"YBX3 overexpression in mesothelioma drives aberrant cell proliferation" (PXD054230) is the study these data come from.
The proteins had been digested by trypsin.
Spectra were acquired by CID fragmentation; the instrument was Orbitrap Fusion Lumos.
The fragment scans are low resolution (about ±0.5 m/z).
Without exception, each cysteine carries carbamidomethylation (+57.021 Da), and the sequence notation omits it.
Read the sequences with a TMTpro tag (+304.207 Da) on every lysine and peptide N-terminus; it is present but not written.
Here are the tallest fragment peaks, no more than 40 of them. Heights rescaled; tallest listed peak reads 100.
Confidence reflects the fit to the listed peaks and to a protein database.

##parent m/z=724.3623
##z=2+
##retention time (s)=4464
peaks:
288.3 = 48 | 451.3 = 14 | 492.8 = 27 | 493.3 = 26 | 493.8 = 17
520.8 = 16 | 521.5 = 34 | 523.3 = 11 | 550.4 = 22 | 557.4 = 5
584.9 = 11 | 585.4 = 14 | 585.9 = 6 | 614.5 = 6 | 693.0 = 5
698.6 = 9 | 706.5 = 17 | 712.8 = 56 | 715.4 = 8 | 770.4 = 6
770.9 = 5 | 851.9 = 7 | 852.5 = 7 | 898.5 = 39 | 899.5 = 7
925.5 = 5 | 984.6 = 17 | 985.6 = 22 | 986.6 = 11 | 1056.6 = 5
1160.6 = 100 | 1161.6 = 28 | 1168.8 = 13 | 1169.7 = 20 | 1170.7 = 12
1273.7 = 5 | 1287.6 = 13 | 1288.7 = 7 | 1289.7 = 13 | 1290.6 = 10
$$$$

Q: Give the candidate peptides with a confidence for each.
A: SMPYDFDIR [secure]

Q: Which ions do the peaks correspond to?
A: 288.3 y2, 523.3 b2, 550.4 y4, 715.4 parent-H2O^2, 898.5 b5, 899.5 b5 13C, 925.5 y7, 1056.6 y8, 1160.6 b7, 1161.6 b7 13C, 1273.7 b8

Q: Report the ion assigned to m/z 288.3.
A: The peak at m/z 288.3 is the ion y2, which here means the last 2 residues (IR), charge 1+.

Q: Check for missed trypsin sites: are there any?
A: The peptide contains none.